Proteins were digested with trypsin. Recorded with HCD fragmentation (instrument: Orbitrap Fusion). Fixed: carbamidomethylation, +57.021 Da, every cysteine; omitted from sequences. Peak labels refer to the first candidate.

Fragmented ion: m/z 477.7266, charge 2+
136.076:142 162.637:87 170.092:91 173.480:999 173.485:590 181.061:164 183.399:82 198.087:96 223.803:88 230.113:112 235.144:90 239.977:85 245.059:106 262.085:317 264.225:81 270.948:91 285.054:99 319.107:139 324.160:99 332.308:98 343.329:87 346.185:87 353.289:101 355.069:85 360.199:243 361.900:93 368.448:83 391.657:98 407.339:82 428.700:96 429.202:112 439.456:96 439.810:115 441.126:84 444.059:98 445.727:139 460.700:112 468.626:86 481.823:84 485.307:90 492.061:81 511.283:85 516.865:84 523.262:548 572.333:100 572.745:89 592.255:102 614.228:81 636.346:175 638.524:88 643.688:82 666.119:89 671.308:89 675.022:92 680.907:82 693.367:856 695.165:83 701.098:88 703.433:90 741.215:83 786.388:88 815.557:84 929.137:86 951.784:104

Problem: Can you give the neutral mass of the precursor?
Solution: By the relation M = (m/z − 1.00728) × 2, M is 953.439 Da.

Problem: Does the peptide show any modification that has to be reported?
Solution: Yes, it is modified: oxidation on M2.

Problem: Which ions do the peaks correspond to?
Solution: 360.199 -> y3 +GQR; 523.262 -> y4 +Y; 636.346 -> y5 +L; 693.367 -> y6 +G; 262.085 -> b2 +NM[Oxidation]; 319.107 -> b3 +G; 198.087 -> b2-CH4SO; 245.059 -> b2-NH3; 445.727 -> precursor-CH4SO 2+; 136.076 -> Y immonium

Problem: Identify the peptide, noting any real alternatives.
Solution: NM[Oxidation]GLYGQR (99%)

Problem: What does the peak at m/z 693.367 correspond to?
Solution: The peak at m/z 693.367 belongs to y6, i.e. the last 6 residues (GLYGQR), charge 1+.

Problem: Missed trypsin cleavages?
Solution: None were missed.

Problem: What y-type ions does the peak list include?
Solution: y3, y4, y5 and y6.